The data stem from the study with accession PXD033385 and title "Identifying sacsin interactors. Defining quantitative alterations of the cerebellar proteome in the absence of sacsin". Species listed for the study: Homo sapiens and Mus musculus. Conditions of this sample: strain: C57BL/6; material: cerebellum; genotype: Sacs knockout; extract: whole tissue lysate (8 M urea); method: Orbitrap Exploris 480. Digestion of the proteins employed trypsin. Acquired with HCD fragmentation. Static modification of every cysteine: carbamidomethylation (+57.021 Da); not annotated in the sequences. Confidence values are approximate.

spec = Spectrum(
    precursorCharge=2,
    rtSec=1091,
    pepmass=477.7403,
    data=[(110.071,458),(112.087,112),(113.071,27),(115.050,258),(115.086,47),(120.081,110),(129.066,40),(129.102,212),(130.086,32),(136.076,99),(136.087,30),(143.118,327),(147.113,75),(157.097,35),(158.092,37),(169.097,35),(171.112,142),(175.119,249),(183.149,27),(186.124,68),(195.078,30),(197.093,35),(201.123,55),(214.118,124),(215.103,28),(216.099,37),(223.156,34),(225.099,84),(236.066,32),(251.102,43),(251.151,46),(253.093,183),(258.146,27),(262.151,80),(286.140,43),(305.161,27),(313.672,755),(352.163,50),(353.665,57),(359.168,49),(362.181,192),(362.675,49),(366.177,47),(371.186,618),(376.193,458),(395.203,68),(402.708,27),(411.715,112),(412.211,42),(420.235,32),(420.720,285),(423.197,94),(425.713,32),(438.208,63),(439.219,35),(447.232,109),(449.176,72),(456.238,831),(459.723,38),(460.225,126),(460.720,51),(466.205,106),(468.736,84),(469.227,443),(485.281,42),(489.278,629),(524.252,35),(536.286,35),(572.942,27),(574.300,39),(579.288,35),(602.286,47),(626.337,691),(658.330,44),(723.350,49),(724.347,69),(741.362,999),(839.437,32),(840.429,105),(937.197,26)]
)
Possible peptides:
* [Carbamyl]-AVDHINSR - 85%
PTMs: carbamylation on the N-terminus
Elemental formula: C38H63N15O14
Monoisotopic mass: 953.4679 Da
Explained intensity: 69%
Cleavages seen: 7 of 7
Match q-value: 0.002
Precursor neutral mass: 953.466 Da
Stretches of unproven order: none
Assigned peaks: 110.071 = imm. H, 112.087 = imm. R-NH3, 115.050 = b1, 158.092 = y1-NH3, 175.119 = y1, 186.124 = a2, 214.118 = b2, 215.103 = VD internal, 223.156 = HI-CO internal, 225.099 = DH-CO internal, 251.151 = HI internal, 253.093 = DH internal, 262.151 = y2, 305.161 = y5-NH3^2, 313.672 = y5^2, 352.163 = VDH internal, 359.168 = y3-NH3, 362.181 = y6-H2O^2, 362.675 = y6-NH3^2, 366.177 = DHI internal, 371.186 = y6^2, 376.193 = y3, 411.715 = y7-H2O^2, 412.211 = y7-NH3^2, 420.720 = y7^2, 438.208 = a4, 466.205 = b4, 468.736 = p-H2O^2, 469.227 = p-NH3^2, 489.278 = y4, 579.288 = b5, 626.337 = y5, 723.350 = y6-H2O, 741.362 = y6, 840.429 = y7